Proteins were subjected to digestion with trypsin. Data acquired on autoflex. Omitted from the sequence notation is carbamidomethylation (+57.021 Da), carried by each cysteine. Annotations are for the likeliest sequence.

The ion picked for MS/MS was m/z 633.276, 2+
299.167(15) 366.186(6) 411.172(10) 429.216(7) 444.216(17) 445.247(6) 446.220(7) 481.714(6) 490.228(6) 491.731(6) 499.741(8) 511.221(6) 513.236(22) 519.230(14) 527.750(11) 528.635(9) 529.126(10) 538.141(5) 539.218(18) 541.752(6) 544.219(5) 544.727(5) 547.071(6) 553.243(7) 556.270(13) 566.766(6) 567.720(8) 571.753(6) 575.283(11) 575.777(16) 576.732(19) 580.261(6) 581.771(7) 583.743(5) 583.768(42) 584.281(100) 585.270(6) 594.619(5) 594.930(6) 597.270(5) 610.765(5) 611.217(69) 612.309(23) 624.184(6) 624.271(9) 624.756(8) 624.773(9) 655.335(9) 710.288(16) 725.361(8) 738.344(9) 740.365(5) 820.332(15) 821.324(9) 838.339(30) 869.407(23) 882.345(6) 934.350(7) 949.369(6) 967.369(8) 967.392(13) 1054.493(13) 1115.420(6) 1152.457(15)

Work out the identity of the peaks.
p-H3PO4++ 584.28
y5+ 611.22
y7+ 838.34
y6-H3PO4+ 612.31
y8-H3PO4+ 869.41
y5-H3PO4+ 513.24
y10++ 576.73
y9-H2O++ 539.22
y4+ 444.22
y6+ 710.29
b3+ 299.17
y10+ 1152.46
y7-H2O+ 820.33
y8+ 967.39
y10-H3PO4+ 1054.49
b5+ 556.27
y10-H3PO4++ 527.75
y7-NH3+ 821.32
p-NH3++ 624.77
p-H2O++ 624.27
b6+ 655.34
y10-H2O++ 567.72
y8-H2O+ 949.37
y7-H3PO4+ 740.37

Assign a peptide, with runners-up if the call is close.
IGQEQVS[+79.9663]PGDR
Conf.: 99%

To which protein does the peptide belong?
Zinc finger protein 264 (ZNF264, O43296), residues 171 to 181.

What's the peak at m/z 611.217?
The peak at m/z 611.217 is the ion y5+, which here means the last 5 residues (SPGDR), charge 1+.

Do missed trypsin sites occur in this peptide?
No missed sites.

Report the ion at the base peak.
The signal at m/z 584.281 is annotated p-H3PO4++: the whole peptide after loss of phosphoric acid.